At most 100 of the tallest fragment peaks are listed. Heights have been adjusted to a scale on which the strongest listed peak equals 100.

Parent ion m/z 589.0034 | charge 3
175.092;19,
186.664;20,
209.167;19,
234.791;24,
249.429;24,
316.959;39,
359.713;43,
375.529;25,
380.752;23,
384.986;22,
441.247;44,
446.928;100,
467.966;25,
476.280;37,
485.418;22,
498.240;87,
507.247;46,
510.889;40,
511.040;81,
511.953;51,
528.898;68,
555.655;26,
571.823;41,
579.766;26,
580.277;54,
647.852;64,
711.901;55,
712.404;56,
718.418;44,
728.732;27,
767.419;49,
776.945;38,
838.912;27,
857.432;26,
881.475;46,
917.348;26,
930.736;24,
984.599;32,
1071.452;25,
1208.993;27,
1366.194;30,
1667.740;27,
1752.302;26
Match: TLQKQSVVYGGKSTIR
Est. probability: 0.90
PTMs: none; Calculated mass: 1763.9894 Da; Error: -0.6 ppm; Matched intensity: 26%; Backbone bonds with an ion: 5 of 15; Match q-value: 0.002; Organism: Homo sapiens; Precursor neutral mass: 1763.988 Da; Residues whose order the peaks leave open: T1-Q3, Q5-V8, G10-K12, S13-R16
Marked peaks: {"359.71": "y7^2", "441.25": "y8^2", "476.28": "y4", "647.85": "y12^2", "711.90": "y13^2", "712.40": "y13^2 isotope", "718.42": "y7", "767.42": "y14-NH3^2", "881.48": "y8"}

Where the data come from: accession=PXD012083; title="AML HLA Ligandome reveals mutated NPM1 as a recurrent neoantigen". The sample under study is from Homo sapiens. Recorded for this sample: material: peripheral blood mononuclear cells; clinical group: acute myeloid leukemia; extract: HLA-bound peptides (immunoprecipitation). No digest: the peptides were measured without adding a protease. Fragmented using CID.